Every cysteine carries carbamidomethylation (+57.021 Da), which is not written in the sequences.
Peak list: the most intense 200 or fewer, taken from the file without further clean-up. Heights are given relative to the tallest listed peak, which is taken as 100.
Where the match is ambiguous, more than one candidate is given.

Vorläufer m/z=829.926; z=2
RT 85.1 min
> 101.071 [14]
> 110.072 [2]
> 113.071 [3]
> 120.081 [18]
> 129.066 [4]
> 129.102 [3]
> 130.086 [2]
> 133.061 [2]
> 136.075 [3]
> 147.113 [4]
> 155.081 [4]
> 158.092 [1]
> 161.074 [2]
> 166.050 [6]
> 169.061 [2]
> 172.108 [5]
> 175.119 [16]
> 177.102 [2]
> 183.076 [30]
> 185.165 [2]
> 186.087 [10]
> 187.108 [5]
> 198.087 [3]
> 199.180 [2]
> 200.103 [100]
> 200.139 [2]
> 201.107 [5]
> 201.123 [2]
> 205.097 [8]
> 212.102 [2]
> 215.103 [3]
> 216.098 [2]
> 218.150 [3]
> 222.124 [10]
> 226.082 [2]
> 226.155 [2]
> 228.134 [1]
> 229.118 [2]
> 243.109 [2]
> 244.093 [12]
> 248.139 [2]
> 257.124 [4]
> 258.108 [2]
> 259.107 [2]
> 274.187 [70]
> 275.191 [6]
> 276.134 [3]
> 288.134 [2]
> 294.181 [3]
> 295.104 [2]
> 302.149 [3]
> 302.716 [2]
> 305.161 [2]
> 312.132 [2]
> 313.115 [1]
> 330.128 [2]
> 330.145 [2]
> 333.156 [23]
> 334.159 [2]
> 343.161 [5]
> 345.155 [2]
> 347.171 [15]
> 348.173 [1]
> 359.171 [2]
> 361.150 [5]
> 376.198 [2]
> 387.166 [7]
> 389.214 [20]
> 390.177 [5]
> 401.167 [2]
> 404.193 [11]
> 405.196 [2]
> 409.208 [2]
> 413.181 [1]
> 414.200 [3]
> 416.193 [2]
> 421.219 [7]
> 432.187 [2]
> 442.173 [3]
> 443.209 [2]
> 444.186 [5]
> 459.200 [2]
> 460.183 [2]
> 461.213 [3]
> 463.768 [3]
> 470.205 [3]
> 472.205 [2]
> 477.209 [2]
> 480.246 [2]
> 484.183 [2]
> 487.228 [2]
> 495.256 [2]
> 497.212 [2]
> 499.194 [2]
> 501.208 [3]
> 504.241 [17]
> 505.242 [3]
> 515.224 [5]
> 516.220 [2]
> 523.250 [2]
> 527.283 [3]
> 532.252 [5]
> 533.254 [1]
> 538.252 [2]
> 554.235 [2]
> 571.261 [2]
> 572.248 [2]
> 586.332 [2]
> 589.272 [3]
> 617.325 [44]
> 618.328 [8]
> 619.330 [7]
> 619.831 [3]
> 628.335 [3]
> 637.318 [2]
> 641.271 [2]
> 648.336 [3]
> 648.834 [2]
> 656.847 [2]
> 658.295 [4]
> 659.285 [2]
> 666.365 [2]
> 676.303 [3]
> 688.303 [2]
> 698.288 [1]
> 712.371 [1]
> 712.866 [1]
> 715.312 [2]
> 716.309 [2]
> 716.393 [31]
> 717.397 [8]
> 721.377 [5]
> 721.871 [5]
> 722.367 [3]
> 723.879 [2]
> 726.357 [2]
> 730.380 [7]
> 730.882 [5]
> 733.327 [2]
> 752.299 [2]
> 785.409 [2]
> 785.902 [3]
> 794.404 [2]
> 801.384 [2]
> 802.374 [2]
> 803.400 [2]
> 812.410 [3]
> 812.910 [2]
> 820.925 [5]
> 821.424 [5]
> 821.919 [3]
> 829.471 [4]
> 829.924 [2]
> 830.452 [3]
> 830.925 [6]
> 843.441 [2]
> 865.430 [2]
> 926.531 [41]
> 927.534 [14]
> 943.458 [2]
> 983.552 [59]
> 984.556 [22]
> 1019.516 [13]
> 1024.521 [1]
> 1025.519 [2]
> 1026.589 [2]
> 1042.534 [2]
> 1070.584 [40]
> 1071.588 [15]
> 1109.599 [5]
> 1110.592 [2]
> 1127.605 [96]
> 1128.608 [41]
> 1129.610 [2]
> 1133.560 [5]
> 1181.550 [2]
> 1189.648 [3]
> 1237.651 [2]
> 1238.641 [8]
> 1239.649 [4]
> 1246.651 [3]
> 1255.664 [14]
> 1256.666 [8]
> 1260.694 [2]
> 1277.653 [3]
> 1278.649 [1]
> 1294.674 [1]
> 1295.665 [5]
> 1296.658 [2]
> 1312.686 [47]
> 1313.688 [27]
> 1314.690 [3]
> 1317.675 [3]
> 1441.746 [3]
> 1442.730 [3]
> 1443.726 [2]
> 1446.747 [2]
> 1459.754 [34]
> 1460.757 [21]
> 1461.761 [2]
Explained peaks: imm(Q) 101.071, imm(F) 120.081, int GP 155.081, y1-NH3 158.092, y1 175.119, int FG-CO 177.102, int GQ 186.087, int DV-CO 187.108, int LD-CO 201.123, int FG 205.097, int DV 215.103, int LD 229.118, int GQG 243.109, y2 274.187, y2 isotope 275.191, int DDV 330.128, int FGQ 333.156, int FGQ isotope 334.159, y3 389.214, int FGQG 390.177, y8 2+ 463.768, y4 504.241, y4 isotope 505.242, y10-NH3 2+ 527.283, y5 617.325, y5 isotope 618.328, y5 2nd isotope 619.330, y12 2+ 628.335, y13-NH3 2+ 648.336, y13-NH3 2+ isotope 648.834, y13 2+ 656.847, b6-NH3 659.285, y6 716.393, y6 isotope 717.397, y14-H2O 2+ 721.377, y14 2+ 730.380, y14 2+ isotope 730.882, parent-H2O 2+ 820.925, parent-H2O 2+ isotope 821.424, parent-H2O 2+ 2nd isotope 821.919, y8 926.531, y8 isotope 927.534, y9 983.552, y9 isotope 984.556, b10-NH3 1025.519, b10 1042.534, y10 1070.584, y10 isotope 1071.588, y11-H2O 1109.599, y11 1127.605, y11 isotope 1128.608, y11 2nd isotope 1129.610, y12-H2O 1237.651, y12-NH3 1238.641, y12-NH3 isotope 1239.649, y12 1255.664, y12 isotope 1256.666, y13-H2O 1294.674, y13-NH3 1295.665, y13-NH3 isotope 1296.658, y13 1312.686, y13 isotope 1313.688, y13 2nd isotope 1314.690, y14-H2O 1441.746, y14-NH3 1442.730, y14-NH3 isotope 1443.726, y14 1459.754, y14 isotope 1460.757, y14 2nd isotope 1461.761
Best match: (+43.01)-RFGQGSGPIVLDDVR (prob. 90%)
PTMs: carbamylation on the N-terminus; Theoretical neutral mass: 1657.8536 Da; Source protein: Scavenger receptor cysteine-rich domain-containing protein DMBT1 (DMBT1, Q9UGM3); Measured neutral mass: 1657.837 Da

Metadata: The sample was prepared from Homo sapiens. Fragmentation was carried out by HCD.